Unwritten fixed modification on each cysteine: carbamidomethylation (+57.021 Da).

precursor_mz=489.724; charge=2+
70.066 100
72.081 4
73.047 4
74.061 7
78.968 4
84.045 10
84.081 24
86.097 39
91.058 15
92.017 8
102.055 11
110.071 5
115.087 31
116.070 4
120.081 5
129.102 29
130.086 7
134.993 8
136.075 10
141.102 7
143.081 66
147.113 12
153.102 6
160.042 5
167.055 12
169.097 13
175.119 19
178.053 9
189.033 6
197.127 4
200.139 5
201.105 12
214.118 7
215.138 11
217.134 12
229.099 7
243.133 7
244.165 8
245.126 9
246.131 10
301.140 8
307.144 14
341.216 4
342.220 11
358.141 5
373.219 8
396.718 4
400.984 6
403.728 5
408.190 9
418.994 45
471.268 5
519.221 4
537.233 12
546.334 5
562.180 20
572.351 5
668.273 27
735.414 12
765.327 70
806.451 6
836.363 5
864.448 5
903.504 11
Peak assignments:
m/z 147.113: y1
m/z 307.144: y2
m/z 408.190: y3
m/z 537.233: y4
m/z 668.273: y5
m/z 765.327: y6
m/z 836.363: y7
m/z 143.081: b2
m/z 214.118: b3
m/z 129.102: y1-18
m/z 130.086: y1-17
m/z 519.221: y4-18
m/z 115.087: a2
m/z 141.102: AP-28 internal
m/z 169.097: AP internal
m/z 201.105: PM-28 internal
m/z 229.099: PM internal
m/z 358.141: PME internal
m/z 70.066: P immonium
m/z 74.061: T immonium
m/z 84.045: E-18 immonium
m/z 84.081: K-17 immonium
m/z 102.055: E immonium
Possible peptides: {"AAAPMETCK": "99%"}
Calculated monoisotopic mass: 977.4310 Da | Intensity explained: 56% | Bonds covered: 7 of 8 | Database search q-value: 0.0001 | Residues the ladder does not order: none

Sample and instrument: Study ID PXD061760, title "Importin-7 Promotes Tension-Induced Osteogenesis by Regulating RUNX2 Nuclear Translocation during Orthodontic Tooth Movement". Source species: Rattus norvegicus. Conditions of this sample: material: bone marrow mesenchymal stem cells (lysate); pull-down: IgG control; extract: immunoprecipitate. Proteolysis was carried out with trypsin. The instrument used was Q Exactive. Where isotope peaks gave a fragment's charge, it was converted to its singly charged m/z.